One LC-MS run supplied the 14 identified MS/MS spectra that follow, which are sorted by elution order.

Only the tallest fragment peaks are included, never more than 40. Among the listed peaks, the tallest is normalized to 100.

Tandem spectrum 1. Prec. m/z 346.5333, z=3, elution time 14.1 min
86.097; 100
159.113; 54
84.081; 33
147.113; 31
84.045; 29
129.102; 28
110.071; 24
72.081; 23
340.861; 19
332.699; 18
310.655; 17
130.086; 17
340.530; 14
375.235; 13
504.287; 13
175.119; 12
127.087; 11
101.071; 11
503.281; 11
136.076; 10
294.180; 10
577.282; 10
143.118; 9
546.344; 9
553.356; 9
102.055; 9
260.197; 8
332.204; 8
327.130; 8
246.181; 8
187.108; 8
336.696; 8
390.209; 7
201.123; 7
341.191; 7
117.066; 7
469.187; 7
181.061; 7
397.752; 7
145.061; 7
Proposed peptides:
1. QDIQHLRK (90%)
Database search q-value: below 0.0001; From protein: Sarcolemmal membrane-associated protein (Slmap, Q3URD3); Residues: 514-521
What each peak is:
  84.045 imm. Q-NH3
  84.081 imm. K-NH3
  86.097 imm. L/I
  101.071 a1
  110.071 imm. H
  129.102 y1-H2O
  130.086 y1-NH3
  147.113 y1
  332.699 y5-NH3++
  340.530 parent-H2O+++
  340.861 parent-NH3+++
  397.752 y6++
  553.356 y4

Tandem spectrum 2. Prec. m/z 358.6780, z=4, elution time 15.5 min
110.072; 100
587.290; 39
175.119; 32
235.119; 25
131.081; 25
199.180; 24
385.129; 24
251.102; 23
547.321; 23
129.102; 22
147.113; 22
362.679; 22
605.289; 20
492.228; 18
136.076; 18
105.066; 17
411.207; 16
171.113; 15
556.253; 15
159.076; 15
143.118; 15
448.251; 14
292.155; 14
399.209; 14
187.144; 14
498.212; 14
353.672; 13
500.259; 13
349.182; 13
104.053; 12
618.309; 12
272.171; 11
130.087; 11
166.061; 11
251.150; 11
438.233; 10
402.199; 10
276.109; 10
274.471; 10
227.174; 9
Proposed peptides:
1. SC[Carbamidomethyl]HLIPHSTSHR (99%)
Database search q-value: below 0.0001; From protein: Gamma-crystallin F (Crygf, Q9CXV3); Residues: 78-89
What each peak is:
  110.072 imm. H
  175.119 y1
  199.180 int LI-CO
  227.174 int LI
  235.119 int PH
  251.150 int HL
  274.471 y7+++
  353.672 y6-H2O++
  362.679 y6++
  385.129 b3
  399.209 y3
  402.199 y7-H2O++
  411.207 y7++
  498.212 b4
  500.259 y4
  587.290 y5

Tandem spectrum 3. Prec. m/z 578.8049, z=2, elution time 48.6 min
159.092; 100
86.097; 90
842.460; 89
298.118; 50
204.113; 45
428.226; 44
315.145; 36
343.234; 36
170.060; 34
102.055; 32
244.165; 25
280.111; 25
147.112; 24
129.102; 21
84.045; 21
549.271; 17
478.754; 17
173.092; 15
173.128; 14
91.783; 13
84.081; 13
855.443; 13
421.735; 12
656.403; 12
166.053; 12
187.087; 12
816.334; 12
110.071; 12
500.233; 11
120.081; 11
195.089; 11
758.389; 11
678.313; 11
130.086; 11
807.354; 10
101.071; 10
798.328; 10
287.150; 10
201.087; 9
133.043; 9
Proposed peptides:
1. WQPTATEPVK (90%)
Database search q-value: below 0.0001; From protein: Cytokine-like nuclear factor N-PAC (Glyr1, Q922P9); Residues: 201-210
What each peak is:
  84.045 imm. E-H2O
  84.081 imm. K-NH3
  101.071 imm. Q
  102.055 imm. E
  129.102 y1-H2O
  130.086 y1-NH3
  147.112 y1
  159.092 imm. W
  287.150 a2
  298.118 b2-NH3
  315.145 b2
  343.234 y3
  421.735 y8++
  500.233 int PTATE
  842.460 y8
Another precursor seems to contribute: LM[Oxidation]HMADTIEEGTM[Oxidation]PK [z=3] - y2 244.165, y5 549.271, y6 678.313, y7 807.354, b7 816.334

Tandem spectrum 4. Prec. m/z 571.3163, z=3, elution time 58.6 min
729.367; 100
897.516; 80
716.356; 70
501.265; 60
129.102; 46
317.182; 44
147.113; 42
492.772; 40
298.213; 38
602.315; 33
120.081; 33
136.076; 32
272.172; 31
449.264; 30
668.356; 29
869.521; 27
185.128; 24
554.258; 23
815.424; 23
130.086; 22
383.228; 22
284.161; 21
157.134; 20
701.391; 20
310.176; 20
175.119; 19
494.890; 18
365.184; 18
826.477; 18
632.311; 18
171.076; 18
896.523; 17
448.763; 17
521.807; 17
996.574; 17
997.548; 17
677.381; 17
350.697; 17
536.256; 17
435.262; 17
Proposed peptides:
1. ISRLELGGAVNTPQEK (90%)
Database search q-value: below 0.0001; From protein: BBSome complex member BBS7 (Bbs7, Q8K2G4); Residues: 66-81
What each peak is:
  129.102 y1-H2O
  130.086 y1-NH3
  147.113 y1
  449.264 b9++
  501.265 y4
  602.315 y5
  716.356 y6
  815.424 y7
  826.477 b8
  869.521 a9
  897.516 b9
  996.574 b10

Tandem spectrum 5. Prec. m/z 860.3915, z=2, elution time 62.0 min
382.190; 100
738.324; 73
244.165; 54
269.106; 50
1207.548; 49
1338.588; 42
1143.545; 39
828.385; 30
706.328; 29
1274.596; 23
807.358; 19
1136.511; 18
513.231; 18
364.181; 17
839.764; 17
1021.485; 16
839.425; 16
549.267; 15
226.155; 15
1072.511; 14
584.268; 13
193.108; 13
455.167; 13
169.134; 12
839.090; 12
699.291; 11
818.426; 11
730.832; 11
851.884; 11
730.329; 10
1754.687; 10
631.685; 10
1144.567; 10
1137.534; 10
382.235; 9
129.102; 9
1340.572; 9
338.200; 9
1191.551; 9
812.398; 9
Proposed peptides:
1. LMHMADTIEEGTM[Oxidation]PK (99%)
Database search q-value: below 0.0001; From protein: Guanine nucleotide-binding protein G(t) subunit alpha-1 (Gnat1, P20612); Residues: 103-117
What each peak is:
  129.102 y1-H2O
  226.155 y2-H2O
  244.165 y2
  269.106 int MH
  364.181 b3-H2O
  382.190 b3
  455.167 int HMAD
  513.231 b4
  549.267 y5
  584.268 b5
  699.291 b6
  706.328 y13-CH4SO++
  738.324 y13++
  807.358 y7
  828.385 parent-CH4SO++
  851.884 parent-NH3++
  1021.485 y9
  1072.511 y10-CH4SO
  1136.511 y10
  1143.545 y11-CH4SO
  1207.548 y11
  1274.596 y12-CH4SO
  1338.588 y12

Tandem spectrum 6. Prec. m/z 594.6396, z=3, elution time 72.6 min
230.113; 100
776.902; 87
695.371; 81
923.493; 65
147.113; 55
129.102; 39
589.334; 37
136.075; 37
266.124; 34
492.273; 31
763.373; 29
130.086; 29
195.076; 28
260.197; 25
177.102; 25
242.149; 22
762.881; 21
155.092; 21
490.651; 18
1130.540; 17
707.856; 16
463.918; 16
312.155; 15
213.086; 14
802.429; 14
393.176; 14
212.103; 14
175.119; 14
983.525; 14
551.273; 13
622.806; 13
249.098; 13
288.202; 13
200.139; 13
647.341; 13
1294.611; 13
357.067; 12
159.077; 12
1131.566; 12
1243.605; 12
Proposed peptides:
1. TQYPDVYAREEVALK (90%)
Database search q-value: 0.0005; From protein: Cone-rod homeobox protein (Crx, O54751); Residues: 61-75
What each peak is:
  129.102 y1-H2O
  130.086 y1-NH3
  136.075 imm. Y
  147.113 y1
  212.103 b2-H2O
  213.086 b2-NH3
  230.113 b2
  260.197 y2
  312.155 int PDV
  393.176 b3
  463.918 y12+++
  589.334 y10++
  695.371 y12++
  776.902 y13++

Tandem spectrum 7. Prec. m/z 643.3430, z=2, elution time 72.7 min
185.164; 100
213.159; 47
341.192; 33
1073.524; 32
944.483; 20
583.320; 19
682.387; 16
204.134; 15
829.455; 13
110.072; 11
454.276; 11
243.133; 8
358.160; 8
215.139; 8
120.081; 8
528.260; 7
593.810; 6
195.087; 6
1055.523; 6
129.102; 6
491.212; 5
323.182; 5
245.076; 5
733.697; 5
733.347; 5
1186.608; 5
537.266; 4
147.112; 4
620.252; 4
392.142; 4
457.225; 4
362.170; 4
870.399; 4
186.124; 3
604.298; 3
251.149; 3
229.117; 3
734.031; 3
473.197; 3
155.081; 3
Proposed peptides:
1. VLEDFVEIHGK (99%)
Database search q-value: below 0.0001; From protein: Alpha-crystallin A chain (Cryaa, P24622); Residues: 112-122
What each peak is:
  110.072 imm. H
  120.081 imm. F
  129.102 y1-H2O
  147.112 y1
  185.164 a2
  186.124 y2-H2O
  195.087 int HG
  204.134 y2
  213.159 b2
  215.139 int LE-CO
  229.117 int VE
  243.133 int LE
  245.076 int ED
  251.149 int IH
  323.182 y3-H2O
  341.192 y3
  358.160 int LED
  362.170 int DFV
  392.142 int EDF
  454.276 y4
  457.225 b4
  491.212 int EDFV
  528.260 y9-H2O++
  537.266 y9++
  583.320 y5
  593.810 y10++
  604.298 b5
  682.387 y6
  829.455 y7
  944.483 y8
  1055.523 y9-H2O
  1073.524 y9
  1186.608 y10

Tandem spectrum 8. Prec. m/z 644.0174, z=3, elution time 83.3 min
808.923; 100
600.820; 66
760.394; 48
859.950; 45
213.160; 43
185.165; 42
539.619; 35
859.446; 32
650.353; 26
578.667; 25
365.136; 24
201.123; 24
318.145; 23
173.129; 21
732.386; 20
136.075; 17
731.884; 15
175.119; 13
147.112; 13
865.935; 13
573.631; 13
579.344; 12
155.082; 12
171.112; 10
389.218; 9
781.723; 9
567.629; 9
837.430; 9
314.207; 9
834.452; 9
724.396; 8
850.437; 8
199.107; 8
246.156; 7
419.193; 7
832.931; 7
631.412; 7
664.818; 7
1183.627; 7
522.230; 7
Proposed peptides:
1. LVTPGYVPTEQDVLRSR (90%)
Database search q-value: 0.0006; From protein: Guanine nucleotide-binding protein G(t) subunit alpha-1 (Gnat1, P20612); Residues: 158-174
What each peak is:
  136.075 imm. Y
  155.082 int PG
  171.112 int TP-CO
  173.129 int VT-CO
  175.119 y1
  185.165 a2
  199.107 int TP
  201.123 int VT
  213.160 b2
  314.207 b3
  318.145 int PGY
  419.193 int TPGY
  539.619 y14+++
  600.820 y10++
  650.353 y11++
  731.884 y12++
  732.386 y12++ iso1
  760.394 y13++
  808.923 y14++
  850.437 y15-H2O++
  859.446 y15++
  859.950 y15++ iso1

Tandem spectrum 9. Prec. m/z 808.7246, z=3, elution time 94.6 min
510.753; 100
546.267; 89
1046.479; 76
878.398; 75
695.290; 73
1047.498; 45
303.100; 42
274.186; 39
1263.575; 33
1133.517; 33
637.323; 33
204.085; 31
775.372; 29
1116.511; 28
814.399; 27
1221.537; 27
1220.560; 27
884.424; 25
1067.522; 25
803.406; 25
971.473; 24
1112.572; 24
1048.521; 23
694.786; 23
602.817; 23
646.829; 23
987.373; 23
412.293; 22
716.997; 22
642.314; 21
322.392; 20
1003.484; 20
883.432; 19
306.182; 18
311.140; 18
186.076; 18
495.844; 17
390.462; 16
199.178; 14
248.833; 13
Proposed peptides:
1. [Acetyl]-MEVPRLDHALSSPSSPC[Carbamidomethyl]EEIK (90%)
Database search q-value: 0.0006; From protein: Phytanoyl-CoA hydroxylase-interacting protein-like (Phyhipl, Q8BGT8); Residues: 1-21
What each peak is:
  303.100 b2
  510.753 b8++
  546.267 b9++
  602.817 b10++
  637.323 b5-H2O
  775.372 y6
  883.432 b7
  1003.484 b8-NH3
  1046.479 y9
  1133.517 y10
  1220.560 y11

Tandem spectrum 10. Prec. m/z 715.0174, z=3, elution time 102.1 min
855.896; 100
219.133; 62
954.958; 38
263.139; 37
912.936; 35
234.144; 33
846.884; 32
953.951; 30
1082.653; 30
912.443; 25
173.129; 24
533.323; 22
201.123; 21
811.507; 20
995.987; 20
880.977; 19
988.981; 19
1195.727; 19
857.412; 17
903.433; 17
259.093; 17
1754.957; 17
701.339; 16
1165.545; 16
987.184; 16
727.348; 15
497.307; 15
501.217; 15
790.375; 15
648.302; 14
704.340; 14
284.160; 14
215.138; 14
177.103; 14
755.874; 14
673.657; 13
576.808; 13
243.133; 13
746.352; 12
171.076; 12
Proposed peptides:
1. EELEEEHRIELTSDLTSL (90%)
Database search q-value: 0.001; From protein: Matrix-remodelling associated 7 (Mxra7, Q9D1T2); Residues: 134-151
What each peak is:
  201.123 y2-H2O
  219.133 y2
  259.093 b2
  501.217 b4
  704.340 b11++
  746.352 b12-NH3++
  846.884 b14-H2O++
  855.896 b14++
  903.433 b15-H2O++
  912.443 b15++
  953.951 b16-H2O++
  1165.545 b9

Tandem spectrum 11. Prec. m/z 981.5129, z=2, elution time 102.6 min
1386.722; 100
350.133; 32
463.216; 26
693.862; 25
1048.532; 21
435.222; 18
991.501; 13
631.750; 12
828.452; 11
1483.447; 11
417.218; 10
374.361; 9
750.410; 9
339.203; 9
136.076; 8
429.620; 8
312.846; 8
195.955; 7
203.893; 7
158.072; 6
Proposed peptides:
1. EGYIIPLQGPSLTTTESR (90%)
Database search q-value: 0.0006; From protein: Lysosomal alpha-glucosidase (Gaa, P70699); Residues: 821-838
What each peak is:
  136.076 imm. Y
  339.203 int PLQ
  350.133 b3
  435.222 a4
  463.216 b4
  693.862 y13++
  750.410 y14++
  991.501 y9
  1048.532 y10
  1386.722 y13

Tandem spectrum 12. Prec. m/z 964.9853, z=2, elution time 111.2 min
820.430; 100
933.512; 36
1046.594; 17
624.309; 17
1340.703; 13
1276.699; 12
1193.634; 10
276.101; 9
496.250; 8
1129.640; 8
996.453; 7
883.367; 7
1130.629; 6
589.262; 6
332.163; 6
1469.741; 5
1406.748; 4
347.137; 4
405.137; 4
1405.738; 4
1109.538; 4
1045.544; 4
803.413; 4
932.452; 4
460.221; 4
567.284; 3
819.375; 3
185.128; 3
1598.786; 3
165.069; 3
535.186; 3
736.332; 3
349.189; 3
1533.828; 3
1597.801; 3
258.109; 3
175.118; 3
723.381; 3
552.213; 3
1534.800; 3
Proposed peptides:
1. LAM[Oxidation]QEFM[Oxidation]ILPVGASSFR (99%)
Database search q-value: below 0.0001
What each peak is:
  175.118 y1
  185.128 b2
  258.109 int QE
  276.101 int M[Oxidation]Q
  332.163 b3
  347.137 int AM[Oxidation]Q
  460.221 b4
  496.250 y4
  552.213 int M[Oxidation]QEF
  567.284 y5
  589.262 b5
  624.309 y6
  723.381 y7
  736.332 b6
  820.430 y8
  883.367 b7
  932.452 b8-CH4SO
  933.512 y9
  996.453 b8
  1045.544 b9-CH4SO
  1046.594 y10
  1109.538 b9
  1129.640 y11-CH4SO
  1193.634 y11
  1276.699 y12-CH4SO
  1340.703 y12
  1405.738 y13-CH4SO
  1406.748 y13-CH4SO iso1
  1469.741 y13
  1597.801 y14

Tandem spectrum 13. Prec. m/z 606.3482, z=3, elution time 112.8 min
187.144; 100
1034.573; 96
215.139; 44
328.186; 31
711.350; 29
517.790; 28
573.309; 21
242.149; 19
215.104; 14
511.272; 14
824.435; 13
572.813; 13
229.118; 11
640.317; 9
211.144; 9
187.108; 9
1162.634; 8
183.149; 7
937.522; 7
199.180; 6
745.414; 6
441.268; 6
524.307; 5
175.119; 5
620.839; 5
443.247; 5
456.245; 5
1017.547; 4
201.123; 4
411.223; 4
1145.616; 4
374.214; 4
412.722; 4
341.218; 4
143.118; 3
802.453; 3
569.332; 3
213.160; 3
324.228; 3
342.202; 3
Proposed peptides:
1. TLIDVLQPLIAEHQAR (99%)
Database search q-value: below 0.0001; From protein: Tryptophan--tRNA ligase, cytoplasmic (Wars1, P32921); Residues: 437-452
What each peak is:
  175.119 y1
  183.149 int PL-CO
  187.108 int DV-CO
  187.144 a2
  201.123 int ID-CO
  211.144 int PL
  213.160 int VL
  215.104 int DV
  215.139 b2
  229.118 int ID
  242.149 int LQ
  324.228 int PLI
  328.186 int IDV
  341.218 int VLQ
  342.202 int LID
  374.214 y3
  412.722 y7++
  441.268 int LIDV
  443.247 b4
  456.245 int DVLQ
  511.272 y4
  517.790 y9++
  524.307 b5-H2O
  572.813 y10-H2O++
  573.309 y10-NH3++
  640.317 y5
  711.350 y6
  745.414 y13++
  824.435 y7
  937.522 y8
  1017.547 y9-NH3
  1034.573 y9
  1162.634 y10

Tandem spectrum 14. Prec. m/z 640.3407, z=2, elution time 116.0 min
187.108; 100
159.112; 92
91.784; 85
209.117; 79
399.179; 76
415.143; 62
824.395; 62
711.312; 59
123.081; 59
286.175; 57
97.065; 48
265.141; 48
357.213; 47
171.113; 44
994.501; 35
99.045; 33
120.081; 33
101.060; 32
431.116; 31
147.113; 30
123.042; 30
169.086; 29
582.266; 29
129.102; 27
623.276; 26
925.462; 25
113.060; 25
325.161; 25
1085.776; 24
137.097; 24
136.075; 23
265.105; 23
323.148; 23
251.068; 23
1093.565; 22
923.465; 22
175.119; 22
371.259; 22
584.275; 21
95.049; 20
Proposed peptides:
1. SVVAVLEEFMR (99%)
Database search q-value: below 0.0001
What each peak is:
  120.081 imm. F
  159.112 a2
  175.119 y1
  187.108 b2
  286.175 b3
  357.213 b4
  582.266 y4
  711.312 y5
  824.395 y6
  923.465 y7
  994.501 y8
  1093.565 y9

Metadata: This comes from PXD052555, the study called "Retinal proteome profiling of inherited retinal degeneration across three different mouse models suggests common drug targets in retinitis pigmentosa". Species sampled: Mus musculus. Sample details: material: retina; genotype: wild type; health: healthy; time: postnatal day 38; setting: dark rearing to postnatal day 28, then cyclic light rearing for 9 days; sex: male. Protease used: trypsin. Fragmentation was carried out by HCD, with Q Exactive as the instrument.